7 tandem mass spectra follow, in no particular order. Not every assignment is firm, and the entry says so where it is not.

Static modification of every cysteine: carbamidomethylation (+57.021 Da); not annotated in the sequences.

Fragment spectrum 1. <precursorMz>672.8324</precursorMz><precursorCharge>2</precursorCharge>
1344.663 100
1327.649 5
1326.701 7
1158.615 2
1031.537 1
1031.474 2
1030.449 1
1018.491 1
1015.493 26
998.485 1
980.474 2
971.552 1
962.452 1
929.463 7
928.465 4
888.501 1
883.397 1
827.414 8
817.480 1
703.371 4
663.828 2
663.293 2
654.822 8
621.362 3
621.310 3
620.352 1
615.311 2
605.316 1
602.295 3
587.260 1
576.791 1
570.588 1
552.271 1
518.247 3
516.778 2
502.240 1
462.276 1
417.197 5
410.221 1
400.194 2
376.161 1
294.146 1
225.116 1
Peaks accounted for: 827.41 [y7], 928.47 [y8 +T], 1015.49 [y9 +S], 615.31 [y10^2+ +K(hib)], 417.20 [b3 +DK(hib)S], 518.25 [b4 +T], 663.29 [b5-18], 663.83 [p-18^2+]
Match: DK(hib)STYIESSTK (low)

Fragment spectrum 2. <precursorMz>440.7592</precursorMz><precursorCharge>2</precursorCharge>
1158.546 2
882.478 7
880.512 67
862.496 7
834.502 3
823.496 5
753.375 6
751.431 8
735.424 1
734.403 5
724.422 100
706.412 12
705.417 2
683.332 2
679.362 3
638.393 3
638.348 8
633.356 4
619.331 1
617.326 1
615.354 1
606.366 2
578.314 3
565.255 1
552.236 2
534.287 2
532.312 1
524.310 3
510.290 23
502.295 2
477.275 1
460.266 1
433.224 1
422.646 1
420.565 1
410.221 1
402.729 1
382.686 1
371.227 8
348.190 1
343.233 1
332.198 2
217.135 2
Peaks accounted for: 510.29 [y4], 724.42 [y5 +K(hib)], 823.50 [y6 +V], 371.23 [b3 +GVK(hib)], 534.29 [b4 +Y], 633.36 [b5 +V], 734.40 [b6 +T], 706.41 [y5-18], 615.35 [b5-18], 343.23 [a3], 880.51 [p], 578.31 [int(K(hib)YVT)]
Match: GVK(hib)YVTK (high)
Calculated mass: 879.5066 Da
Source protein: AP-3 complex subunit mu-1 (Ap3m1, Q9JKC8)
Residues whose order the peaks leave open: none

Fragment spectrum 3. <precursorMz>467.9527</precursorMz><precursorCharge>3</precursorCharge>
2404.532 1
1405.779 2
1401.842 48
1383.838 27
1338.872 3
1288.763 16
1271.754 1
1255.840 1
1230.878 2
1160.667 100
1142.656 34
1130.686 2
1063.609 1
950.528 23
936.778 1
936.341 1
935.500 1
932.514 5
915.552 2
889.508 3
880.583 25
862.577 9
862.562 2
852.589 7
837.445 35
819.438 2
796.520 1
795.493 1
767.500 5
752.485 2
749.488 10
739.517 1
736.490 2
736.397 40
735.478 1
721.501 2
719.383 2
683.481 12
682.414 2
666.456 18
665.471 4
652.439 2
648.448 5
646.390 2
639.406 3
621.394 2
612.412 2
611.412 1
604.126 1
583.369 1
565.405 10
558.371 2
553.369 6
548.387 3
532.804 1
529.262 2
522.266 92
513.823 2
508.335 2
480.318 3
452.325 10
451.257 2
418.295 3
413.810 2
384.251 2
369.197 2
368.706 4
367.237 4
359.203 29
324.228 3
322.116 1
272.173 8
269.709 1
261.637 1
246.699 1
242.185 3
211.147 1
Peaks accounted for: 272.17 [y2 +PR], 359.20 [y3 +S], 522.27 [y4 +Y], 261.64 [y4^2+], 736.40 [y5 +K(hib)], 368.71 [y5^2+], 837.45 [y6 +T], 950.53 [y7 +L], 1063.61 [y8 +I], 1160.67 [y9 +P], 1288.76 [y10 +K], 242.19 [b2 +LK], 452.33 [b4 +PI], 565.41 [b5 +L], 666.46 [b6 +T], 880.58 [b7 +K(hib)], 1130.69 [b9 +YS], 819.44 [y6-18], 932.51 [y7-18], 1142.66 [y9-18], 548.39 [b5-17], 648.45 [b6-18], 862.58 [b7-18], 852.59 [a7], 1401.84 [p], 324.23 [int(PIL)], 639.41 [int(PILTK(hib))]
Match: LKPILTK(hib)YSPR (high)
Calculated mass: 1400.8391 Da
Source protein: Neprilysin (Mme, Q61391)
Residues whose order the peaks leave open: P10-R11

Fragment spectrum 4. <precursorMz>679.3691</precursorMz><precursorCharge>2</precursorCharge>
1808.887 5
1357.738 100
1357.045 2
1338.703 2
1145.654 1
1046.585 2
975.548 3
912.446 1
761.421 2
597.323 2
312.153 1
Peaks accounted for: 761.42 [y6], 975.55 [y7 +K(hib)], 1046.59 [y8 +A], 1145.65 [y9 +V], 312.15 [b3 +PDV], 597.32 [b5 +AK(hib)], 912.45 [b7 +WE], 1357.74 [p]
Match: PDVAK(hib)WELSVK (low)

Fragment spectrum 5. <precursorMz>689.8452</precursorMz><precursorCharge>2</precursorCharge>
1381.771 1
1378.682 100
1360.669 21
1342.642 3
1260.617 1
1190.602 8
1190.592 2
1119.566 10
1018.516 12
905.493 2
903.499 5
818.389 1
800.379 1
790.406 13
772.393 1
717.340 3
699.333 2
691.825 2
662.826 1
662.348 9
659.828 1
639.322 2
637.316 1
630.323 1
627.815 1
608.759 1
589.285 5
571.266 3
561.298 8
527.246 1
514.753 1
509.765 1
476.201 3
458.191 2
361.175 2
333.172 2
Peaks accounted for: 561.30 [y4], 662.35 [y5 +T], 790.41 [y6 +Q], 903.50 [y7 +L], 1119.57 [y9 +TD], 1190.60 [y10 +A], 639.32 [y11^2+ +S], 361.18 [b4], 476.20 [b5 +D], 589.29 [b6 +L], 717.34 [b7 +Q], 818.39 [b8 +T], 1018.52 [b9 +K(lac)], 509.77 [b9^2+], 772.39 [y6-18], 1260.62 [y11-17], 630.32 [y11-18^2+], 458.19 [b5-18], 571.27 [b6-18], 699.33 [b7-18], 800.38 [b8-18], 1378.68 [p]
Match: TSATDLQTK(lac)ADR (high)
Calculated mass: 1377.6736 Da
Source protein: 3'(2'),5'-bisphosphate nucleotidase 1 (Bpnt1, Q9Z0S1)
Residues whose order the peaks leave open: A10-R12

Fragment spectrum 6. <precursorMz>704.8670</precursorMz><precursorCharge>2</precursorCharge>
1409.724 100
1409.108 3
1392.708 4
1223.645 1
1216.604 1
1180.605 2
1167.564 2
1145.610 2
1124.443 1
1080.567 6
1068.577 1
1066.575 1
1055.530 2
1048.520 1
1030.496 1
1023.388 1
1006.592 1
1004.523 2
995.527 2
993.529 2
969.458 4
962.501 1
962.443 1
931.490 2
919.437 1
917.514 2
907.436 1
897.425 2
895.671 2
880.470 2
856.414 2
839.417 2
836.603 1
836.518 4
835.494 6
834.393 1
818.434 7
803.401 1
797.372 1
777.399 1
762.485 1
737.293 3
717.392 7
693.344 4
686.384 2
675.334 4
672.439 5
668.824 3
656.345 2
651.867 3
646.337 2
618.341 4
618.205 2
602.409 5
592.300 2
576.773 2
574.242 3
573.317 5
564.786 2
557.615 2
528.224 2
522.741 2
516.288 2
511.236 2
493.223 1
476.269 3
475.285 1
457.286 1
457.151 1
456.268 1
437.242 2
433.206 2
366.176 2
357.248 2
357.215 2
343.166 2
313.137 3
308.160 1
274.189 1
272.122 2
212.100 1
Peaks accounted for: 274.19 [y2 +VR], 672.44 [y5 +ALK(hib)], 835.49 [y6 +Y], 995.53 [y7 +C], 1066.58 [y8 +A], 1180.61 [y9 +N], 343.17 [b3 +VEN], 737.29 [b6 +ACY], 646.34 [y10-18^2+], 1216.60 [b10-18]
Match: VENACYALK(hib)VR (low)

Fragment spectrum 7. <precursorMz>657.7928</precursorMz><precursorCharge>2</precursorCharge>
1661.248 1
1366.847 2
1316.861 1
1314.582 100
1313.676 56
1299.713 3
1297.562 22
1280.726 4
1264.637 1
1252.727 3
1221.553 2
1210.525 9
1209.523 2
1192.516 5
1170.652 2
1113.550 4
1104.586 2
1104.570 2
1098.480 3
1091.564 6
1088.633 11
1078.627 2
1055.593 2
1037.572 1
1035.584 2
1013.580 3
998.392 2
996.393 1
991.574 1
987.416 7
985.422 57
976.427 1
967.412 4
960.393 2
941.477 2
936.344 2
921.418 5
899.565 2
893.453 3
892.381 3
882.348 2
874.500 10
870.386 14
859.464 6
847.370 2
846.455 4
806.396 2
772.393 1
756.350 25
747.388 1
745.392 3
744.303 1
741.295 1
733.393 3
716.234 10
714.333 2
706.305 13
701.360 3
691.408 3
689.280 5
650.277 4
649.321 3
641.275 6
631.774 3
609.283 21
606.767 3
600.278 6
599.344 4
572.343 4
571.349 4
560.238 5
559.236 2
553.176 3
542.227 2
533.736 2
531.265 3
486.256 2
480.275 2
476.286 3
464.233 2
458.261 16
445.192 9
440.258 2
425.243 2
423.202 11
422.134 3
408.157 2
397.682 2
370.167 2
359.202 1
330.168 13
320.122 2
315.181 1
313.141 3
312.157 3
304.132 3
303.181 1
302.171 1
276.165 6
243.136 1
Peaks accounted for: 276.17 [y2 +TR], 423.20 [y3 +M(ox)], 609.28 [y4 +W], 756.35 [y5 +F], 870.39 [y6 +N], 985.42 [y7 +D], 600.28 [y8^2+ +K(hib)], 330.17 [b2 +DK(hib)], 445.19 [b3 +D], 559.24 [b4 +N], 706.31 [b5 +F], 892.38 [b6 +W], 359.20 [y3-64], 370.17 [y5-17^2+], 806.40 [y6-64], 921.42 [y7-64], 967.41 [y7-18], 312.16 [b2-18], 313.14 [b2-17], 689.28 [b5-17], 302.17 [a2], 1314.58 [p]
Match: DK(hib)DNFWM(ox)TR (high)
Calculated mass: 1313.5710 Da
Source protein: Actin-related protein 2 (Actr2, P61161)
Residues whose order the peaks leave open: T8-R9

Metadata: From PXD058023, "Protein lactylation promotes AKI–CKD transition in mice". The sample was prepared from Mus musculus. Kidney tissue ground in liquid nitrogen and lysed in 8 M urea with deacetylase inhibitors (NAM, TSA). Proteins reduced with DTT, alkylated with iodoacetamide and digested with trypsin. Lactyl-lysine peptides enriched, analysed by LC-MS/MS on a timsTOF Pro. Proteolytic enzyme: trypsin. Tandem mass spectra were obtained on timsTOF Pro. The peak lists were processed by MaxQuant, which moves fragments of known charge to their 1+ m/z.